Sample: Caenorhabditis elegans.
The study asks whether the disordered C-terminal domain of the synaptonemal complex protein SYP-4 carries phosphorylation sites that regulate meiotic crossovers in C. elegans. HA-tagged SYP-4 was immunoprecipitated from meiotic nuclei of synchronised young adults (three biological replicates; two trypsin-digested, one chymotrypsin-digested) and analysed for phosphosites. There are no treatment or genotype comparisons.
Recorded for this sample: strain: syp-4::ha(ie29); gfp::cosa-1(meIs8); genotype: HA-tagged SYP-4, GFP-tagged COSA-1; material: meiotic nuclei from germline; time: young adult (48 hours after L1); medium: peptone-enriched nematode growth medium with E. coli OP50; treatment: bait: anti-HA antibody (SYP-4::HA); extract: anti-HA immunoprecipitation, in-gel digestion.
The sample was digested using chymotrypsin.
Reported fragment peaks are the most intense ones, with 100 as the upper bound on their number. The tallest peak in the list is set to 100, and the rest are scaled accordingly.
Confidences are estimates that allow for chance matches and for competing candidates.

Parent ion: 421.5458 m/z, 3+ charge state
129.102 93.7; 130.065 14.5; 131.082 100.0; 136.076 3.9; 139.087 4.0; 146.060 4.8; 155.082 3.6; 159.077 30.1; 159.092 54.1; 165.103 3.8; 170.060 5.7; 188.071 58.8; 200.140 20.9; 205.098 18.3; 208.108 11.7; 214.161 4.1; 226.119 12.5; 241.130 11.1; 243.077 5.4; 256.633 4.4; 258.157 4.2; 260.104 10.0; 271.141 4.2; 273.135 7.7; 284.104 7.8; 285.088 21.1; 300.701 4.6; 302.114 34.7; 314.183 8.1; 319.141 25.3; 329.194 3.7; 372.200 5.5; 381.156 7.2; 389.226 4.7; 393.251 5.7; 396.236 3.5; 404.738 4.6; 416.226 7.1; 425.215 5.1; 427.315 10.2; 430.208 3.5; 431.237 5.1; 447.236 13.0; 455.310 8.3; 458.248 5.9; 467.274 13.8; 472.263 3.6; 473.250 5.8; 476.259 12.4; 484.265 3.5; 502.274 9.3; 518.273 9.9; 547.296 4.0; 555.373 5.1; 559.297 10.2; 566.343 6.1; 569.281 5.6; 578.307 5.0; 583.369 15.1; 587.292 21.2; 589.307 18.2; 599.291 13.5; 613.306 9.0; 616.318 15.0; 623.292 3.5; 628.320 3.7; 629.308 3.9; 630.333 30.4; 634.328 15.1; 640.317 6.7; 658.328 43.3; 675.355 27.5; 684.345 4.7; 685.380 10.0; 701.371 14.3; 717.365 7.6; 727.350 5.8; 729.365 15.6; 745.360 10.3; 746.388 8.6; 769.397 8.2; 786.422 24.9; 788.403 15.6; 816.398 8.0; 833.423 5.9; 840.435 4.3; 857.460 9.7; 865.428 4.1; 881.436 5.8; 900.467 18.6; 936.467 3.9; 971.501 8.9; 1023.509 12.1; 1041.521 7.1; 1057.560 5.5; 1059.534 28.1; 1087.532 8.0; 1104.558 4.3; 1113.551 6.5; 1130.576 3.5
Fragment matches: 205.098 = y1 +W, 319.141 = y2 +N, 447.236 = y3 +K, 518.273 = y4 +A, 1104.558 = y10, 159.077 = b2 +SA, 416.226 = b4 +TR, 473.250 = b5 +G, 745.360 = b8 +GSQ, 816.398 = b9 +A, 302.114 = y2-NH3, 430.208 = y3-NH3, 629.308 = y5-NH3, 1087.532 = y10-NH3, 256.633 = b6-H2O 2+, 599.291 = b7-H2O, 727.350 = b8-H2O, 131.082 = a2, 717.365 = a8, 788.403 = a9, 314.183 = internal-AKN, 329.194 = internal-ATR, 372.200 = internal-TRGG, 159.092 = imm. W
Best candidate: SATRGGSQAKNW, probability 0.99
Modifications: none
Chemical formula: C52H83N19O18
Backbone bonds with an ion: 7 of 11
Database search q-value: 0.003
Protein: Large ribosomal subunit protein eL15 (rpl-15, P91374)
Residues: 181-192
Protein's organism: Caenorhabditis elegans
Neutral mass: 1261.616 Da
Residues whose order the peaks leave open: S1-A2, T3-R4, G6-Q8